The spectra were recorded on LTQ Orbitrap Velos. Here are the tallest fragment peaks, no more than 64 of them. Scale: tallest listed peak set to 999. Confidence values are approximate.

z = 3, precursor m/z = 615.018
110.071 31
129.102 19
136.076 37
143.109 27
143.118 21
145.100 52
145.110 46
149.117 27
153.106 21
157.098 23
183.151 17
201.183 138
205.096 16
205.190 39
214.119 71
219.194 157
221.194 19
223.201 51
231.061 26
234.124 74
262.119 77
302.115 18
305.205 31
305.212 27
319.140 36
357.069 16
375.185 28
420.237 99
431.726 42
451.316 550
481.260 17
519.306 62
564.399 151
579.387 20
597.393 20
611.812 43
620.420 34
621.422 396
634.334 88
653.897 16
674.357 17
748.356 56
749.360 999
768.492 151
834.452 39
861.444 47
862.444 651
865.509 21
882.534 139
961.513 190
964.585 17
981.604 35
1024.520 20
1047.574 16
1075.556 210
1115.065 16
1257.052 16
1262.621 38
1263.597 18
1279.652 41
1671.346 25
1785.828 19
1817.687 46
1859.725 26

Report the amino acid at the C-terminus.
K, that is, lysine.

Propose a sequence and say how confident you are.
[iTRAQ8plex]-DVDDIVNFGIK[iTRAQ8plex] (very high, 99%)

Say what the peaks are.
y(1) +K[iTRAQ8plex] 451.32, y(2) +I 564.40, y(3) +G 621.42, y(4) +F 768.49, y(5) +N 882.53, y(6) +V 981.60, b(1) +[iTRAQ8plex]-D 420.24, b(2) +V 519.31, b(3) +D 634.33, b(4) +D 749.36, b(5) +I 862.44, b(6) +V 961.51, b(7) +N 1075.56, b(9) +FG 1279.65, y(5)-17 865.51, b(9)-17 1262.62, a(5) 834.45, a(7) 1047.57, internal FG 205.10, internal VN 214.12, internal DD 231.06, internal NF-28 234.12, internal NF 262.12, internal NFG 319.14, whole tag 305.21